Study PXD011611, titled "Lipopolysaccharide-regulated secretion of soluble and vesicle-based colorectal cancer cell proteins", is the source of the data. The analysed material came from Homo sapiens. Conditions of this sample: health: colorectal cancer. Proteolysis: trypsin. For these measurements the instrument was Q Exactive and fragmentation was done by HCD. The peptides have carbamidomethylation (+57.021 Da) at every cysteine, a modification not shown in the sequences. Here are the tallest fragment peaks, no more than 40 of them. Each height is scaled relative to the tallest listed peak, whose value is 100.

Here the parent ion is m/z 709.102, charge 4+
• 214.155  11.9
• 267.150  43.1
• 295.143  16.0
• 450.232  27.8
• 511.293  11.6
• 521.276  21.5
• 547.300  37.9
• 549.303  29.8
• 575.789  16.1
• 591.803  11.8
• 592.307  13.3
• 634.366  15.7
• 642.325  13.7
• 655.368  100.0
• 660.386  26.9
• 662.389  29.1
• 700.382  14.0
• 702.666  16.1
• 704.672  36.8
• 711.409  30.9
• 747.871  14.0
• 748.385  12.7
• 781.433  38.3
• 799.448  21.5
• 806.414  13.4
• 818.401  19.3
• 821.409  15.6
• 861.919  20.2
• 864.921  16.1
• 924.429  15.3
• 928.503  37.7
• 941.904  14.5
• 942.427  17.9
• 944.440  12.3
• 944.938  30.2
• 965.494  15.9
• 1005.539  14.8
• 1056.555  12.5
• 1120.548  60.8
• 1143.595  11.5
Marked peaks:
mz,ion
781.433,y6
547.300,b6
928.503,y7
944.938,b20-NH3^2
660.386,b7
521.276,y4
575.789,b12^2
965.494,b10
634.366,y5
592.307,y10-H2O^2+i
1056.555,y8
944.440,b20-H2O^2
591.803,y10-H2O^2
1143.595,y9
Peptide matches: {"HVGPGVLSM(+15.99)ANAGPNTNGSQFFICTIK": "90%"}
Mods: oxidation on M9
Chemical formula: C123H193N35O38S2
Theoretical neutral mass: 2832.3687 Da
Intensity explained: 32%
Cleavages seen: 10 of 26
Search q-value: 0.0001
Protein: Peptidyl-prolyl cis-trans isomerase F, mitochondrial (PPIF, P30405)
Protein positions: 134-160
Measured neutral mass: 2832.379 Da